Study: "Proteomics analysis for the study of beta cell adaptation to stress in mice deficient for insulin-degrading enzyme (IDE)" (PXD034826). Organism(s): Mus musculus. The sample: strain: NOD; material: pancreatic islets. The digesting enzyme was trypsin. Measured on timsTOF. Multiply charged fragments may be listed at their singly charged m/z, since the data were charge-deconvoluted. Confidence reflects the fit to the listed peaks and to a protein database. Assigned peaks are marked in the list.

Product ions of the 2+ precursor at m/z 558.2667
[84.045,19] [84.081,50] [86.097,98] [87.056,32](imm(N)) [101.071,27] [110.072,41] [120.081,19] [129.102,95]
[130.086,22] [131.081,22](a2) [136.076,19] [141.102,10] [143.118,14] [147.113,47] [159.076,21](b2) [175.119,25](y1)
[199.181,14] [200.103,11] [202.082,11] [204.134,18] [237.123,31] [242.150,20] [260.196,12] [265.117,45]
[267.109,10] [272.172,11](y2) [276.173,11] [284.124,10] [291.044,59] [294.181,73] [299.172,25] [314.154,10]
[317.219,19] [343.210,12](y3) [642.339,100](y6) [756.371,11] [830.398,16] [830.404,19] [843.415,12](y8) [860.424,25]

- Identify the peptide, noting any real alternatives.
  SANSNPAMAPR
Conf.: 0.99

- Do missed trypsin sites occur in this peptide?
  None.

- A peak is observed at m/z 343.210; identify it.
  At m/z 343.210 the ion is y3, which denotes the last 3 residues (APR), charge 1+.